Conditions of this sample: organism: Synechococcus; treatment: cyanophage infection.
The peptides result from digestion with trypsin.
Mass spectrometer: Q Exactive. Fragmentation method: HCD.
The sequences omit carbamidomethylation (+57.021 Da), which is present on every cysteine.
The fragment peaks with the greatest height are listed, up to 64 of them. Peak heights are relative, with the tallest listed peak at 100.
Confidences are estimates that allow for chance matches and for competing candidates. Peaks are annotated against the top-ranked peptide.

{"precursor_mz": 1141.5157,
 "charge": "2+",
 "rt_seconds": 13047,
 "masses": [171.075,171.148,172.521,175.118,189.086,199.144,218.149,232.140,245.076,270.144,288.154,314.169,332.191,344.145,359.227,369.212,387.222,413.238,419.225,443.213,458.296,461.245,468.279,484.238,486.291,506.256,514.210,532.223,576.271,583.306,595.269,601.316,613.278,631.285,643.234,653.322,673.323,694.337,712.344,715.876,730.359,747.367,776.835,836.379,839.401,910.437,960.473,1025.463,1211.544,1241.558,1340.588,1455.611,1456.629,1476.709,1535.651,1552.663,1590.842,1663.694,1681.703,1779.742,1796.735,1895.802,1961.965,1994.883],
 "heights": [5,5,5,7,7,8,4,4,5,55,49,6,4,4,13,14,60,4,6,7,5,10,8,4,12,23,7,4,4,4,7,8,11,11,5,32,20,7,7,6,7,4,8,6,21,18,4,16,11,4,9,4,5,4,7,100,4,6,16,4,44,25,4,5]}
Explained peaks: [(218.149, "y2 +AK"), (332.191, "y3 +N"), (419.225, "y4 +S"), (506.256, "y5 +S"), (653.322, "y6 +F"), (839.401, "y7 +W"), (910.437, "y8 +A"), (1025.463, "y9 +D"), (1211.544, "y10 +W"), (1340.588, "y11 +E"), (1455.611, "y12 +D"), (1552.663, "y13 +P"), (776.835, "y13 2+"), (1681.703, "y14 +E"), (1796.735, "y15 +D"), (1895.802, "y16 +V"), (1994.883, "y17 +V"), (189.086, "b2 +ST"), (288.154, "b3 +V"), (387.222, "b4 +V"), (486.291, "b5 +V"), (601.316, "b6 +D"), (730.359, "b7 +E"), (1663.694, "y14-H2O"), (171.075, "b2-H2O"), (270.144, "b3-H2O"), (369.212, "b4-H2O"), (468.279, "b5-H2O"), (583.306, "b6-H2O"), (712.344, "b7-H2O"), (359.227, "a4"), (458.296, "a5"), (171.148, "int(VV-CO)"), (199.144, "int(VV)"), (245.076, "int(DE)"), (314.169, "int(VVD)"), (344.145, "int(VDE)"), (413.238, "int(VVVD)"), (443.213, "int(VVDE)"), (643.234, "int(PDEWD)")]
Best hit: STVVVDEPDEWDAWFSSNAK, 0.99
Modified residues: none; Mass error: -0.3 ppm; Cleavages seen: 17 of 19; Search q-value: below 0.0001; Measured neutral mass: 2281.017 Da